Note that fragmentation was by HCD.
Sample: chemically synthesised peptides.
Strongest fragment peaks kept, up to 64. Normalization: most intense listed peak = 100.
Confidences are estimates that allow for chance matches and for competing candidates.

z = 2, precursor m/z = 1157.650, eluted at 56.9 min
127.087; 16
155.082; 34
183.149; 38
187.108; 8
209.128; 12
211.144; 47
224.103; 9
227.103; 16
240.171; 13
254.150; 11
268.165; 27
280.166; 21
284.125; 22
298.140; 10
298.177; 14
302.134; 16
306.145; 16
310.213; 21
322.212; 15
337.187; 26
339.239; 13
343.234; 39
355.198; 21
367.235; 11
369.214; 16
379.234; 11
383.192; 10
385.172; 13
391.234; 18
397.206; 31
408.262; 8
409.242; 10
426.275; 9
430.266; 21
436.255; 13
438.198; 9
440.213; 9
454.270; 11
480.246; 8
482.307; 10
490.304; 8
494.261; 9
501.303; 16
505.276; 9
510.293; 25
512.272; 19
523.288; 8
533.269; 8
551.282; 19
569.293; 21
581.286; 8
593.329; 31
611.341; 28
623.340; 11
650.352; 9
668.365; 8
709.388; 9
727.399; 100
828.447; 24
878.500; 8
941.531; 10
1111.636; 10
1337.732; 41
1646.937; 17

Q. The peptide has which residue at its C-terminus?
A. It is lysine (K).

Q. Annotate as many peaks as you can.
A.
| m/z | ion |
|---|---|
| 127.09 | a2 |
| 155.08 | b2 |
| 183.15 | internal PL-28 |
| 187.11 | internal SV |
| 211.14 | internal PL |
| 227.10 | internal PE |
| 240.17 | a3 |
| 268.17 | b3 |
| 280.17 | internal PLS-18 |
| 284.13 | internal PEG |
| 298.14 | internal PEA |
| 298.18 | internal PLS |
| 302.13 | internal SVD |
| 310.21 | internal VPL |
| 337.19 | b4-18 |
| 343.23 | y3 |
| 355.20 | b4 |
| 383.19 | internal VPEG |
| 385.17 | internal PEAS |
| 397.21 | internal PEGL |
| 430.27 | y4 |
| 436.26 | b5-18 |
| 454.27 | b5 |
| 501.30 | y5 |
| 510.29 | internal PEGLL |
| 512.27 | internal PLSVD |
| 551.28 | b6-18 |
| 569.29 | b6 |
| 593.33 | internal PLVPEG |
| 611.34 | internal PLSVDV |
| 650.35 | b7-18 |
| 668.37 | b7 |
| 709.39 | y7-18 |
| 727.40 | y7 |
| 828.45 | y8 |
| 878.50 | b9 |
| 941.53 | y9 |
| 1111.64 | y11 |
| 1337.73 | y13 |
| 1646.94 | y16 |

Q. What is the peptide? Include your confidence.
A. GPLSVDVPLVPEGLLTPEASPVK - secure, 99%

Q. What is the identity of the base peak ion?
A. m/z 727.399 is labelled y7, which refers to the last 7 residues (PEASPVK), charge 1+.

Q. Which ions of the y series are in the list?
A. y3, y4, y5, y7, y8, y9, y11, y13 and y16.

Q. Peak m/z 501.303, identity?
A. The annotation at m/z 501.303 is y5, which stands for the last 5 residues (ASPVK), charge 1+.

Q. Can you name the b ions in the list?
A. b2, b3, b4, b5, b6, b7 and b9.